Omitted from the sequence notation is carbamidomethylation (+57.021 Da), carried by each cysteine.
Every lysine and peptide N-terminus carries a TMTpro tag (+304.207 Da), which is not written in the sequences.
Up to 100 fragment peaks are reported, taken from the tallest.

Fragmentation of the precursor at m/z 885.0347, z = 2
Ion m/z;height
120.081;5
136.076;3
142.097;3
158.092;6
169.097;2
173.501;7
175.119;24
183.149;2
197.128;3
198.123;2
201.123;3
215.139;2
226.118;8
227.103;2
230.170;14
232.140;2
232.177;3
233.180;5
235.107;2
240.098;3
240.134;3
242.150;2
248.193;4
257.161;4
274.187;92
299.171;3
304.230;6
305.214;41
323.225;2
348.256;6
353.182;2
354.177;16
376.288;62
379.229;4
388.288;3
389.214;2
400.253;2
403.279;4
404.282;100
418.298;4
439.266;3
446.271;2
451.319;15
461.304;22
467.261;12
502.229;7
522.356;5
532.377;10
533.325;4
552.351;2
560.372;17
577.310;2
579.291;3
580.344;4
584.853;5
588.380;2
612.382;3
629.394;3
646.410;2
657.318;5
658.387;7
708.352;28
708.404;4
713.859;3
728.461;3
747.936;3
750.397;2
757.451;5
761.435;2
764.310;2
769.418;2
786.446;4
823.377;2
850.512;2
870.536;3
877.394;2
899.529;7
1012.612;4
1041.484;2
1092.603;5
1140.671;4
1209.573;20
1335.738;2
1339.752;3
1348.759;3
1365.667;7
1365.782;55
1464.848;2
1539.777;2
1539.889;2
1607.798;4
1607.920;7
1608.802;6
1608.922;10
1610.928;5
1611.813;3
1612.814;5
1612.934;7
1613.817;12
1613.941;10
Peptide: VPQQILQGLVDVR [99%]
Formula: C73[13C]7H138N20[15N]2O22
Calculated monoisotopic mass: 1768.0532 Da
Share of listed intensity explained: 56%
Bonds covered: 9 of 12
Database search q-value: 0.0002
Protein match: Monoacylglycerol lipase ABHD6 (Abhd6, Q5XI64)
Organism: Rattus norvegicus
Residues the ladder does not order: P2-Q3, G8-V10
What each peak is:
| m/z | ion |
|---|---|
| 175.119 | y1 |
| 274.187 | y2 |
| 389.214 | y3 |
| 658.387 | y6 |
| 786.446 | y7 |
| 899.529 | y8 |
| 1012.612 | y9 |
| 1140.671 | y10 |
| 1365.782 | y12 |
| 404.282 | b1 |
| 629.394 | b3 |
| 757.451 | b4 |
| 870.536 | b5 |
| 158.092 | y1-NH3 |
| 257.161 | y2-NH3 |
| 769.418 | y7-NH3 |
| 1348.759 | y12-NH3 |
| 376.288 | a1 |
| 198.123 | PQ-CO internal |
| 226.118 | PQ internal |
| 242.150 | QI internal |
| 299.171 | LQG internal |
| 354.177 | PQQ internal |
| 467.261 | PQQI internal |
| 580.344 | PQQIL internal |
| 708.404 | PQQILQ internal |
| 305.214 | whole tag |

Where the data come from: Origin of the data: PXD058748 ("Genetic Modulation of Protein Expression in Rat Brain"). Material from Rattus norvegicus was analysed. Conditions of this sample: material: whole brain. The digesting enzyme was trypsin. The instrument in this experiment was Orbitrap Fusion; ions were fragmented by HCD.